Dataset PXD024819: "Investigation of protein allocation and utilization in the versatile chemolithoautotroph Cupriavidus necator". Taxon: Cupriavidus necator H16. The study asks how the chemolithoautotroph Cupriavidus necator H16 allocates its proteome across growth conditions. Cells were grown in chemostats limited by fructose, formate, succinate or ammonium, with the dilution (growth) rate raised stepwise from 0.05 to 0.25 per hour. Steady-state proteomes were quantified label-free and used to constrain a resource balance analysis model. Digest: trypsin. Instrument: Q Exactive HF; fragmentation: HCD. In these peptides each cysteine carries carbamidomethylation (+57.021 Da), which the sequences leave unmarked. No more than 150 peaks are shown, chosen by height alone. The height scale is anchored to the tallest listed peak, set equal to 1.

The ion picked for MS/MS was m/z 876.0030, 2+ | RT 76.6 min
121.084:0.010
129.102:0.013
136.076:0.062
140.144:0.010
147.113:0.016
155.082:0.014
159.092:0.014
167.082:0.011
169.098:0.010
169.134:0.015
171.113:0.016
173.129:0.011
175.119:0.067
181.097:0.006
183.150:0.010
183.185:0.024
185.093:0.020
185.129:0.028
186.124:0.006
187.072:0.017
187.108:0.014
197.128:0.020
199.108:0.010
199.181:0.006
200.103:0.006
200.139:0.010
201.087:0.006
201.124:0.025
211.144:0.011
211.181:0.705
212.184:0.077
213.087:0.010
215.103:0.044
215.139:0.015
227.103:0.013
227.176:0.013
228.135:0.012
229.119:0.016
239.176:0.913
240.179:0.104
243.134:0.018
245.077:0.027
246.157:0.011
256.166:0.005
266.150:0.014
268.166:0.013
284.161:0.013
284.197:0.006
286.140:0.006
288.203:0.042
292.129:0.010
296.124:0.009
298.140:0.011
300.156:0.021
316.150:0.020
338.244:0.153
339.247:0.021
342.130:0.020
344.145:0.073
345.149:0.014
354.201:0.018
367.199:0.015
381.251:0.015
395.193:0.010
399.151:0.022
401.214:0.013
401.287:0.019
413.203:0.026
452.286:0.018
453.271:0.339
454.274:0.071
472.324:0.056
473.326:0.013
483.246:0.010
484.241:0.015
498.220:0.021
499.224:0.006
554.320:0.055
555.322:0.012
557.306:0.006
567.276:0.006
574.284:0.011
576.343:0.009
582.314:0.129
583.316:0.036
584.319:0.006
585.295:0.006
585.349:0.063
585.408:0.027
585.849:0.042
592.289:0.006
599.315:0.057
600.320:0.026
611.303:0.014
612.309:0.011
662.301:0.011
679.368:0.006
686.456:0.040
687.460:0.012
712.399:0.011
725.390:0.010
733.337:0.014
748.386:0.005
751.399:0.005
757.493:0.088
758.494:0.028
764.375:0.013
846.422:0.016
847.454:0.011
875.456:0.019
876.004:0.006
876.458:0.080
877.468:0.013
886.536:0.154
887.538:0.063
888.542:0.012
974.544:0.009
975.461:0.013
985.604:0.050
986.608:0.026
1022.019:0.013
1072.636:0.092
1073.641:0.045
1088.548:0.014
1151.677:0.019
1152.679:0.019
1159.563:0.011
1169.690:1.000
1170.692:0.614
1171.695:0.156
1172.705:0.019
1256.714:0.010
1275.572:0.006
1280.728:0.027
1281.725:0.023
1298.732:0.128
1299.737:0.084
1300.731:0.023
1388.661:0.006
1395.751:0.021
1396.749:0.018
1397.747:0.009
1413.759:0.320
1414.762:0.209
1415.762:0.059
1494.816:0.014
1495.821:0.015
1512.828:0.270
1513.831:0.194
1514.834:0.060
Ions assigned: y(1) +R 175.119; y(2) +L 288.203; y(3) +I 401.287; y(4) +A 472.324; y(5) +I 585.408; y(6) +T 686.456; y(7) +A 757.493; y(8) +E 886.536; y(9) +V 985.604; y(10) +S 1072.636; y(11) +P 1169.690; y(11)^2 585.349; y(12) +E 1298.732; y(13) +D 1413.759; y(14) +V 1512.828; b(2) +(+26)-VL 239.176; b(3) +V 338.244; b(4) +D 453.271; b(5) +E 582.314; b(6) +P 679.368; y(11)-18 1151.677; y(11)-18^2 576.343; y(12)-18 1280.728; y(13)-18 1395.751; y(14)-18 1494.816; b(7)-18 748.386; b(8)-18 847.454; a(2) 211.181; a(5) 554.320; precursor^2 876.004; PS-18 internal 167.082; SV-18 internal 169.098; PS internal 185.093; IA internal 185.129; SV internal 187.108; TI-18 internal 197.128; EP-28 internal 199.108; IL-28 internal 199.181; EA internal 201.087; VE-28 internal 201.124; VD internal 215.103; TI internal 215.139; EP internal 227.103; IL internal 227.176; VE internal 229.119; DE internal 245.077; PSV-18 internal 266.150; PSV internal 284.161; SVE-18 internal 298.140; VEA internal 300.156; SVE internal 316.150; DEP internal 342.130; VDE internal 344.145; EPSV internal 413.203; PSVEA internal 484.241; a(2) M+1 212.184; b(2) M+1 240.179; b(3) M+1 339.247; VDE internal M+1 345.149; b(4) M+1 454.274; y(4) M+1 473.326; a(5) M+1 555.322; b(5) M+1 583.316; b(5) M+2 584.319; y(11)^2 M+1 585.849; y(6) M+1 687.460; y(7) M+1 758.494; y(8) M+1 887.538; y(8) M+2 888.542; y(9) M+1 986.608; y(10) M+1 1073.641; y(11)-18 M+1 1152.679; y(11) M+1 1170.692; y(11) M+2 1171.695; y(11) M+3 1172.705; y(12)-18 M+1 1281.725; y(12) M+1 1299.737; y(12) M+2 1300.731; y(13)-18 M+1 1396.749; y(13)-18 M+2 1397.747; y(13) M+1 1414.762; y(13) M+2 1415.762; y(14)-18 M+1 1495.821; y(14) M+1 1513.831; y(14) M+2 1514.834
Proposed peptides:
#1 (+26)-VLVDEPSVEATIAILR, highly likely
PTMs: an acetaldehyde adduct on the N-terminus | Matched intensity: 89% | Cleavages seen: 14 of 15 | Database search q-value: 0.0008 | Protein match: Chaperone protein ClpB (clpB1, Q0K9H5) | Species: Cupriavidus necator | Stretches of unproven order: V1-L2